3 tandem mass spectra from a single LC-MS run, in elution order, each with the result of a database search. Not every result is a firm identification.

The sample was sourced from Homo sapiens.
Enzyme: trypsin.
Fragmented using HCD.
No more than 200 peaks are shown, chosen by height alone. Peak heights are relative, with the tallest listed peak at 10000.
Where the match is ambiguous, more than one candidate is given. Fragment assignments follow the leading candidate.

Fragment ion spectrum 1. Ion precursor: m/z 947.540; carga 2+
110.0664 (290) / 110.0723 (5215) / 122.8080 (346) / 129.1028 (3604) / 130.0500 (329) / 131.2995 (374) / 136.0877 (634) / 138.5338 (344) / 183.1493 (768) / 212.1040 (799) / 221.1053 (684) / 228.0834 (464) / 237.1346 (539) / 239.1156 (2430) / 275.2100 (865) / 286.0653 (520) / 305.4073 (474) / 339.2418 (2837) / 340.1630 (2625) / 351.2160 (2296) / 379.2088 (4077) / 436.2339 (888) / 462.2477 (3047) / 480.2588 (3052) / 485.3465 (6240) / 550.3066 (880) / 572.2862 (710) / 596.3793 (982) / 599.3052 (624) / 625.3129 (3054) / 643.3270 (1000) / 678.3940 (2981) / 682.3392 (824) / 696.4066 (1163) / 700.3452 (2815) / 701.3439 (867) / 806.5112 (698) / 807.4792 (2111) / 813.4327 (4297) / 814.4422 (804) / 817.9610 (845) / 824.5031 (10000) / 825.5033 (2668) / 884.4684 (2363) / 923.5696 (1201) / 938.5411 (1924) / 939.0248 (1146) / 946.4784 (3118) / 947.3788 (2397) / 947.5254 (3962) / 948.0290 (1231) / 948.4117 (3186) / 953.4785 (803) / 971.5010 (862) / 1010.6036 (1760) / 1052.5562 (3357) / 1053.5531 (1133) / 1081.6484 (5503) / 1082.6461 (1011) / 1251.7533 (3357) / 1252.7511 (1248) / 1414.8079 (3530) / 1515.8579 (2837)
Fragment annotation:
275.2100 y2 +KK
485.3465 y4 +PL
824.5031 y7 +PNQ
923.5696 y8 +V
1010.6036 y9 +S
1081.6484 y10 +A
1251.7533 y12 +GI
1414.8079 y13 +Y
1515.8579 y14 +T
379.2088 b4
480.2588 b5 +T
643.3270 b6 +Y
700.3452 b7 +G
813.4327 b8 +I
884.4684 b9 +A
971.5010 b10 +S
129.1028 y1-H2O
596.3793 y5-NH3
807.4792 y7-NH3
817.9610 y15-H2O++
462.2477 b5-H2O
625.3129 b6-H2O
682.3392 b7-H2O
953.4785 b10-H2O
1052.5562 b11-H2O
351.2160 a4
938.5411 precursor-H2O++
939.0248 precursor-NH3++
212.1040 internal PN
221.1053 internal HT-H2O
237.1346 internal VH
239.1156 internal HT
339.2418 internal PLK
340.1630 internal PNQ
678.3940 internal PNQPLK
110.0723 immonium H
701.3439 b7 13C
814.4422 b8 13C
825.5033 y7 13C
1053.5531 b11-H2O 13C
1082.6461 y10 13C
1252.7511 y12 13C
Call: AAVHTYGIASVPNQPLKK
How sure: very high, 99%
Monoisotopic mass: 1893.0472 Da; Protein: Probable ATP-dependent RNA helicase DDX20 (DDX20, Q9UHI6)

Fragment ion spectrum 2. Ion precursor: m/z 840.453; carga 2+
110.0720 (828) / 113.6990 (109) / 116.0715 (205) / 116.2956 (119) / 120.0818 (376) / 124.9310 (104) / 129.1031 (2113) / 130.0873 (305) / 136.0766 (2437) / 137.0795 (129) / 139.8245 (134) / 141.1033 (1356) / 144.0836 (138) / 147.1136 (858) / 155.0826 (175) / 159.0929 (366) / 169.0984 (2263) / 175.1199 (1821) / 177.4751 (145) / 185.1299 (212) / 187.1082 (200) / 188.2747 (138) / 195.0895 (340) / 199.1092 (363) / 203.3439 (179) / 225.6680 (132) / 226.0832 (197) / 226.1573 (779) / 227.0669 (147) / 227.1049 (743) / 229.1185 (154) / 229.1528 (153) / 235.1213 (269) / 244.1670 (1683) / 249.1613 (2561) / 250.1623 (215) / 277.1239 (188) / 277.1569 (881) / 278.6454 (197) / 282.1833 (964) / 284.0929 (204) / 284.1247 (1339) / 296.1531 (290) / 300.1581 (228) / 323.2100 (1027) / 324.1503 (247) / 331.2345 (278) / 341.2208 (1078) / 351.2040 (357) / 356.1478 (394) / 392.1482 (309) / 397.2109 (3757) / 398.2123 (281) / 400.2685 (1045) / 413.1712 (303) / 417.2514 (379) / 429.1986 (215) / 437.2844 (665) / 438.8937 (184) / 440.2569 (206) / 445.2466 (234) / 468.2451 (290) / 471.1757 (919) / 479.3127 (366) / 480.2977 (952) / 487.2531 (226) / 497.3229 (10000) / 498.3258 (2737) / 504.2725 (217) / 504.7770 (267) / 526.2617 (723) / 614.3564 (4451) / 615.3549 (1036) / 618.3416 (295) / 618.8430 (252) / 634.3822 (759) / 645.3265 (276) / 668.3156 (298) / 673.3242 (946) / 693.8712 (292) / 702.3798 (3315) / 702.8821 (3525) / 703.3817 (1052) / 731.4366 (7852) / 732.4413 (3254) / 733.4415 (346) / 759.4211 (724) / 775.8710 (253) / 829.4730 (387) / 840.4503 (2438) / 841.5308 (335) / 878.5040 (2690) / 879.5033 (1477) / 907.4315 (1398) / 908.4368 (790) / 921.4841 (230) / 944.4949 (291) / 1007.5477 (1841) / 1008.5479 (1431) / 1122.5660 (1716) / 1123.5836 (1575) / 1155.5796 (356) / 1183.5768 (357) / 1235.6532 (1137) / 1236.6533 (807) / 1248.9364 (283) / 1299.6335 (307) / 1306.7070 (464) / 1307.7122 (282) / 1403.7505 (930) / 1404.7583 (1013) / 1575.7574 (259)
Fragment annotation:
175.1199 y1 +R
400.2685 y3 +PK
497.3229 y4 +P
634.3822 y5 +H
731.4366 y6 +P
878.5040 y7 +F
1007.5477 y8 +E
504.2725 y8++
1122.5660 y9 +D
1235.6532 y10 +L
1306.7070 y11 +A
1403.7505 y12 +P
702.3798 y12++
277.1569 b2 +YL
445.2466 b4 +PA
1183.5768 b10
479.3127 y4-H2O
480.2977 y4-NH3
693.8712 y12-NH3++
249.1613 a2
417.2514 a4
840.4503 precursor++
141.1033 internal PA-CO
169.0984 internal PA
185.1299 internal AL
226.1573 internal PK
229.1185 internal LD
235.1213 internal PH
282.1833 internal LPA
300.1581 internal ALD
323.2100 internal PPK
392.1482 internal DEF
397.2109 internal PALD
429.1986 internal ALDE
673.3242 internal PALDEF
110.0720 immonium H
120.0818 immonium F
136.0766 immonium Y
137.0795 immonium Y 13C
250.1623 a2 13C
398.2123 internal PALD 13C
498.3258 y4 13C
504.7770 y8++ 13C
702.8821 y12++ 13C
703.3817 y12++ 13C2
732.4413 y6 13C
733.4415 y6 13C2
879.5033 y7 13C
1008.5479 y8 13C
1236.6533 y10 13C
1307.7122 y11 13C
1404.7583 y12 13C
Call: YLPALDEFPHPPKR
How sure: very high, 99%
Monoisotopic mass: 1678.8831 Da; Protein: Gem-associated protein 4 (GEMIN4, P57678)

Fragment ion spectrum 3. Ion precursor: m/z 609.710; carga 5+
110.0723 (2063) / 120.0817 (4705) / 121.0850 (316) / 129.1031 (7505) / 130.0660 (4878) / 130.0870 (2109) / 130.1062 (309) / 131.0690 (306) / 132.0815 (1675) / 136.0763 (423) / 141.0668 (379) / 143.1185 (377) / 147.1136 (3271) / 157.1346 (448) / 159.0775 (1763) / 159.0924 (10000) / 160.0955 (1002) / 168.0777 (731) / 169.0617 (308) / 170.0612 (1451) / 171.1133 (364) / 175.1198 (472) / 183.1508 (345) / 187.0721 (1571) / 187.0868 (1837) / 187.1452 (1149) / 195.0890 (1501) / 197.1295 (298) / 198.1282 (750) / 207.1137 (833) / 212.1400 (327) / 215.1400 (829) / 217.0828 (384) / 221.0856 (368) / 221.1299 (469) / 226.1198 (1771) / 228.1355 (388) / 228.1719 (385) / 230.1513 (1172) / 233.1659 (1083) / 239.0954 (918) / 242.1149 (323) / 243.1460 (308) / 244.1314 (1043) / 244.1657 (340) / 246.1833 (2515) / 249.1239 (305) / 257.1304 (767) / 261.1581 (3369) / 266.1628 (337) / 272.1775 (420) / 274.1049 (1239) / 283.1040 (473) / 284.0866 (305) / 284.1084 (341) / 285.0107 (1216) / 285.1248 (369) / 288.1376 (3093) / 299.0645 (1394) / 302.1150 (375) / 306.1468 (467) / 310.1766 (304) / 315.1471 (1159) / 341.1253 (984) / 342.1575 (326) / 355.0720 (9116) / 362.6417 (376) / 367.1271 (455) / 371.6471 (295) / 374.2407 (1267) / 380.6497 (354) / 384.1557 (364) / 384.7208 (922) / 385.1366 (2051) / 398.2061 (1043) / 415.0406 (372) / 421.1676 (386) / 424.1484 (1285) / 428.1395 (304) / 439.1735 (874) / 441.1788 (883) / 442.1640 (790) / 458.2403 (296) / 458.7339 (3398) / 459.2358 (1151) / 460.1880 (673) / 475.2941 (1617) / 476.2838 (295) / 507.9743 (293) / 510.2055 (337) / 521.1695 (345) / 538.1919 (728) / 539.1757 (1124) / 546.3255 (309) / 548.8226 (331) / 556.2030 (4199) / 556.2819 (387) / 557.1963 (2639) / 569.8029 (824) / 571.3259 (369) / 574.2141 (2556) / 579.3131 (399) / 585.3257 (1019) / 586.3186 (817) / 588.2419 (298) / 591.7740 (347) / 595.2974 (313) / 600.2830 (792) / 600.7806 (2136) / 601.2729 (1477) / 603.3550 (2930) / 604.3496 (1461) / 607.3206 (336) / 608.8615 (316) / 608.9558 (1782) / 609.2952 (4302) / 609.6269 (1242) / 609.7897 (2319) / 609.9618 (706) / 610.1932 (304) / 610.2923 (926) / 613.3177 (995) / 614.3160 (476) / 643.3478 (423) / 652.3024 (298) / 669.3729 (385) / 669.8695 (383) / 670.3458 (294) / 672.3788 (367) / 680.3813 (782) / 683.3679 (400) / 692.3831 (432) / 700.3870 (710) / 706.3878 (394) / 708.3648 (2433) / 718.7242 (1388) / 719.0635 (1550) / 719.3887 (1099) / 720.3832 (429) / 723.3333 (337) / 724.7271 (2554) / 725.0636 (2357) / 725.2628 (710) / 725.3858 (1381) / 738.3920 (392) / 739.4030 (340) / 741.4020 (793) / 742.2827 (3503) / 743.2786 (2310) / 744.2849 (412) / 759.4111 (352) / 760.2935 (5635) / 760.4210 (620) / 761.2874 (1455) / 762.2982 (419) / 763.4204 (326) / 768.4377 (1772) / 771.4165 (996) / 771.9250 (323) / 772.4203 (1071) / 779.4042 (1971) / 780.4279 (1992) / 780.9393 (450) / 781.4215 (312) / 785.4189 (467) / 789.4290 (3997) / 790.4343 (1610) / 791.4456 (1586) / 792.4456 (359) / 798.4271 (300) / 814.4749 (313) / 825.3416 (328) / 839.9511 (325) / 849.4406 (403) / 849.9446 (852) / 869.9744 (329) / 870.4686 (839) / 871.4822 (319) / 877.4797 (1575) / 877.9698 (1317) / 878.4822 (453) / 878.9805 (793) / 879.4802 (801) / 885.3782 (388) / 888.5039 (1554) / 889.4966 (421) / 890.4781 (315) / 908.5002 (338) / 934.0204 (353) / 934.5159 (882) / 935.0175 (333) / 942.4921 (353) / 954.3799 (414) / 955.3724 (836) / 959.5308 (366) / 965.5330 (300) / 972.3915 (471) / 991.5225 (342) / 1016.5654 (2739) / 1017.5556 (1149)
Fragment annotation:
147.1136 y1 +K
780.4279 y15++
877.4797 y17++ +GH
934.0204 y18++ +L
724.7271 y21+++ +GTF
574.2141 b6
760.2935 b7 +W
129.1031 y1-H2O
130.0870 y1-NH3
230.1513 y2-H2O
772.4203 y7-NH3
643.3478 y12-H2O++
839.9511 y16-H2O++
168.0777 b2-H2O
169.0617 b2-NH3
283.1040 b3-H2O
284.0866 b3-NH3
384.1557 b4-H2O
385.1366 b4-NH3
441.1788 b5-H2O
442.1640 b5-NH3
556.2030 b6-H2O
742.2827 b7-H2O
228.1355 internal GAV
274.1049 internal GDT
288.1376 internal GTF-H2O
306.1468 internal GTF
315.1471 internal WGA
458.2403 internal WIGT
460.1880 internal TGDW
110.0723 immonium H
120.0817 immonium F
159.0924 immonium W
121.0850 immonium F 13C
130.1062 y1-H2O 13C
160.0955 immonium W 13C
725.0636 y21+++ 13C
Call: QGDTGDWIGTFLGHKGAVWGATLNKDATK
How sure: low, 60%
Likely also present: WDHATMTEVK (2+), giving y2 246.1833, b2 302.1150, b3 439.1735, y6 708.3648, y7 779.4042, b8 972.3915